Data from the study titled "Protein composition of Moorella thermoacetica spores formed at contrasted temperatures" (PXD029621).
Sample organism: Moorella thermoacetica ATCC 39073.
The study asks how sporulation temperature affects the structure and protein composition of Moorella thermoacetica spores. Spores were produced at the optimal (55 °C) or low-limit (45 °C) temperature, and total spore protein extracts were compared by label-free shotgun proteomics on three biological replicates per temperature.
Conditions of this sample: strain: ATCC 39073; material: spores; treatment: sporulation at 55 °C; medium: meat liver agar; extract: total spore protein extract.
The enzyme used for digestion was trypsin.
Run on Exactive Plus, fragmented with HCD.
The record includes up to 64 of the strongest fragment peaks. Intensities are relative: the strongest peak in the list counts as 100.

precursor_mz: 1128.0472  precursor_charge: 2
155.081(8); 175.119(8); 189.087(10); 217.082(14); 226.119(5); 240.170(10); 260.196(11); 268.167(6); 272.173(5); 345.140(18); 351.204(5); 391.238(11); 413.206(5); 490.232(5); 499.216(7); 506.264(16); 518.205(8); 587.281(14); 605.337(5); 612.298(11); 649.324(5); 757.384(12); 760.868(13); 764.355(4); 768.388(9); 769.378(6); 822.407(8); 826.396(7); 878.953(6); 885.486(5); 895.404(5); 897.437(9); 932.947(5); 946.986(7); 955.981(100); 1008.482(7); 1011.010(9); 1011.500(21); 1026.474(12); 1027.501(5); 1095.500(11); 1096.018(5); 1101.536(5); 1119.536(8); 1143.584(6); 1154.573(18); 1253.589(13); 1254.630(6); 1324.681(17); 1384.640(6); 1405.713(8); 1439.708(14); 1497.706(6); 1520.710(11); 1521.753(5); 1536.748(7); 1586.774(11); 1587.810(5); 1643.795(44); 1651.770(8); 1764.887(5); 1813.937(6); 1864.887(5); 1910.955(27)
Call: SEQPGIGFDAVKEEYVDMIK
How sure: 0.99
Modifications: none
Chemical formula: C100H155N23O34S
Precursor mass error: -1.3 ppm
Backbone bonds with an ion: 15 of 19
Order not shown by the fragments: S1-E2, P4-G5, A10-V11, I19-K20
Marked peaks: 260.196 -> y2, 391.238 -> y3, 506.264 -> y4, 605.337 -> y5, 768.388 -> y6, 897.437 -> y7, 1026.474 -> y8, 1154.573 -> y9, 1324.681 -> y11, 1439.708 -> y12, 1586.774 -> y13, 1643.795 -> y14, 822.407 -> y14++, 878.953 -> y15++, 1910.955 -> y17, 955.981 -> y17++, 217.082 -> b2, 345.140 -> b3, 499.216 -> b5, 612.298 -> b6, 1101.536 -> b11, 932.947 -> b17++, 1008.482 -> y8-H2O, 946.986 -> y17-H2O++, 1011.010 -> y18-H2O++, 1011.500 -> y18-NH3++, 189.087 -> a2, 1119.536 -> precursor-NH3++, 155.081 -> internal PG, 226.119 -> internal QP, 268.167 -> internal PGI, 587.281 -> internal PGIGFD